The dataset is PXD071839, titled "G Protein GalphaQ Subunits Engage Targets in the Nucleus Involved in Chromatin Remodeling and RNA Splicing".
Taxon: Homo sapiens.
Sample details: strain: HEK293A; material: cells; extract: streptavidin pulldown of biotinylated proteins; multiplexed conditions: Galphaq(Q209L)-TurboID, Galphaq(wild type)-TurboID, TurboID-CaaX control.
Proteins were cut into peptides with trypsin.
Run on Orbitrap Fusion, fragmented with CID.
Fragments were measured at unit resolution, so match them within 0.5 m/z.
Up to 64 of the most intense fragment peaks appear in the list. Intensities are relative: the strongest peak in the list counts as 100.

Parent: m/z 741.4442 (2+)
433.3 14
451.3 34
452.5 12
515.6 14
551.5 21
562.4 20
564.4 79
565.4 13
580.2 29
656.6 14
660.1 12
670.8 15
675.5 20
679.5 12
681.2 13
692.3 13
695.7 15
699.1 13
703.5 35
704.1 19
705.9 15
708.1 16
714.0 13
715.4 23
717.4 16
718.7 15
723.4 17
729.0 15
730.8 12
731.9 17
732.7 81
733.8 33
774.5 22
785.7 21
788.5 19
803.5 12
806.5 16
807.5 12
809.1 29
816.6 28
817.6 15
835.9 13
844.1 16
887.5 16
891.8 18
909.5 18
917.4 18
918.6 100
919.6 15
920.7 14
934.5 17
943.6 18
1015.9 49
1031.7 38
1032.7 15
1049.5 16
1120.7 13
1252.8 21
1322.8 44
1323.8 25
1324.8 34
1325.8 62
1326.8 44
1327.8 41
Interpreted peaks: 433.3 b1+ | 451.3 y1+ | 452.5 y1+ M+1 | 562.4 b2+ | 564.4 y2+ | 565.4 y2+ M+1 | 675.5 b3+ | 679.5 y3+ | 732.7 prec-H2O++ | 803.5 b4+ | 807.5 y4+ | 918.6 b5+ | 919.6 b5+ M+1 | 1031.7 b6+
Best hit: [TMTpro]-QELQDLK[TMTpro] (confidence 99%)
Mods: a TMTpro tag on the N-terminus and a TMTpro tag on K7; Elemental formula: C53[13C]14H114N12[15N]4O20; Mass error: -0.5 ppm; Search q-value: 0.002; Observed mass: 1480.874 Da